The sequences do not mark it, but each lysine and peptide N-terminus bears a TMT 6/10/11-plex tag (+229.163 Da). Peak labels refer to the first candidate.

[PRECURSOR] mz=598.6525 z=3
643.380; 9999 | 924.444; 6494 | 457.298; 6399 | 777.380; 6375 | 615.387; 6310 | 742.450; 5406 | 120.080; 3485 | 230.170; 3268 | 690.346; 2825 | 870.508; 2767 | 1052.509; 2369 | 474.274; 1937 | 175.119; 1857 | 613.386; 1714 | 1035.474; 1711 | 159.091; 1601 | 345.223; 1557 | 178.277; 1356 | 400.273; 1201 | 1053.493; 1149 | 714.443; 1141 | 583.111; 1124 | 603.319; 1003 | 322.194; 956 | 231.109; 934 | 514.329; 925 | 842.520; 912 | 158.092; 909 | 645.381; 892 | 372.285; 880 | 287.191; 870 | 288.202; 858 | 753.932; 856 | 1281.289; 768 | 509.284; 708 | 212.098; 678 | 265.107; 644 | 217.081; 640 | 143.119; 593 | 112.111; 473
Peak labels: y_1 +R at 175.119 | y_2 +L at 288.202 | y_3 +G at 345.223 | y_4 +E at 474.274 | y_5 +E at 603.319 | y_6 +S at 690.346 | y_7 +S at 777.380 | y_8 +F at 924.444 | y_9 +Q at 1052.509 | b_1 +G at 287.191 | b_2 +L at 400.273 | b_3 +G at 457.298 | b_4 +W at 643.380 | b_5 +V at 742.450 | b_6 +Q at 870.508 | y_1-NH3 at 158.092 | y_9-NH3 at 1035.474 | a_2 at 372.285 | a_4 at 615.387 | imm(F) at 120.080 | imm(W) at 159.091 | intact tag at 230.170
Match: GLGWVQFSSEEGLR [99%]
Theoretical neutral mass: 1792.9311 Da | Mass error: +2.6 ppm | Explained intensity: 81% | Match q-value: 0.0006 | Protein's organism: Homo sapiens | Neutral mass: 1792.936 Da | Stretches of unproven order: none

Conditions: The study's record names Homo sapiens and Rattus norvegicus. The sample was digested using Arg-C. The mass spectrometer used was Orbitrap Fusion Lumos, with HCD as the fragmentation method.